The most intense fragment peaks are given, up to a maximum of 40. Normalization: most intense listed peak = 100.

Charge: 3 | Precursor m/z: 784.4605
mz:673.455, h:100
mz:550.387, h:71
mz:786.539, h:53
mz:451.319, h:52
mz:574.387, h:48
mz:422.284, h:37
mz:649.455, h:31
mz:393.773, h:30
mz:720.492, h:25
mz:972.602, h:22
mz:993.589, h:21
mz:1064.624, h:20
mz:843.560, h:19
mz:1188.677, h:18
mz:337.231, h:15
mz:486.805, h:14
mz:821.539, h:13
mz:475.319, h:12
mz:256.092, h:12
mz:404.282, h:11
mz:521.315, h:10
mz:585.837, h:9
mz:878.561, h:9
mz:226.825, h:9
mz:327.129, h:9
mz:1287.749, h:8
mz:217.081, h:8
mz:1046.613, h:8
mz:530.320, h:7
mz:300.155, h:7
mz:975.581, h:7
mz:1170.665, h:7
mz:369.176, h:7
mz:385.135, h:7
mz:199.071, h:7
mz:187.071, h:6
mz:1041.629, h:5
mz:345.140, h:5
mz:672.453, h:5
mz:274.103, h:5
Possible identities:
1) [TMTpro]-VAVVLGESEVAN[Deamidated]GTAVVK[TMTpro]: 99%
Chemical formula: C92[13C]14H181N21[15N]4O33 | Error: -0.3 ppm | Matched intensity: 79% | Cleavages seen: 16 of 17 | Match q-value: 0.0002 | Residues the ladder does not order: S8-E9
Explained peaks: 187.071 int GE; 199.071 int ES-H2O; 217.081 int ES; 256.092 int GES-H2O; 274.103 int GES; 300.155 int LGE; 345.140 int AN[Deamidated]GT; 404.282 b1; 451.319 y1; 475.319 b2; 550.387 y2; 574.387 b3; 649.455 y3; 673.455 b4; 720.492 y4; 786.539 b5; 821.539 y5; 843.560 b6; 878.561 y6; 972.602 b7; 975.581 y7-H2O; 993.589 y7; 1041.629 b8-H2O; 1046.613 y8-H2O; 1064.624 y8; 1170.665 b9-H2O; 1188.677 b9; 1287.749 b10

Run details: Proteins were cut into peptides with trypsin. Instrument used: Orbitrap Fusion Lumos.